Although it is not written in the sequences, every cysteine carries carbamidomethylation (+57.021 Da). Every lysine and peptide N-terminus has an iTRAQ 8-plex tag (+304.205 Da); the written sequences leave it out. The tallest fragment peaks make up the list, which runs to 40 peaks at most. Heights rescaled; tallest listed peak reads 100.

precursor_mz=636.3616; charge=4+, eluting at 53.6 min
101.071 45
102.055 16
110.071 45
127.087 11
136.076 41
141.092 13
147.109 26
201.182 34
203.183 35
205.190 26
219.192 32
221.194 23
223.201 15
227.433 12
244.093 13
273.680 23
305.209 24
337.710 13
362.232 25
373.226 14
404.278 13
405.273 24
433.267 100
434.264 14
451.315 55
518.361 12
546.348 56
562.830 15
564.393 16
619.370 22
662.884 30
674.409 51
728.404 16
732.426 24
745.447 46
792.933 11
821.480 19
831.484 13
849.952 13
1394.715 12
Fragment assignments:
433.267	b2
546.348	b3
451.315	y1
674.409	b4
745.447	b5
101.071	imm(Q)
662.884	y8 2+
362.232	b1
405.273	a2
305.209	tag ion
619.370	y7 2+
821.480	y4
728.404	y9 2+
562.830	y6 2+
849.952	y11 2+
244.093	int. DQ
518.361	a3
Candidate peptides:
- GALQAVDQMSLFRPLCK 90%
Monoisotopic mass: 2541.4021 Da
Bond coverage: 12 of 16
Measured neutral mass: 2541.417 Da
Order not fixed by the main ion series: D7-Q8, F12-R13, P14-C16

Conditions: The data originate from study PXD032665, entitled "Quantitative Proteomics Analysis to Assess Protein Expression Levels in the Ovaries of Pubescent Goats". The sample was obtained from Capra hircus. enzyme=trypsin. Measured on Q Exactive HF.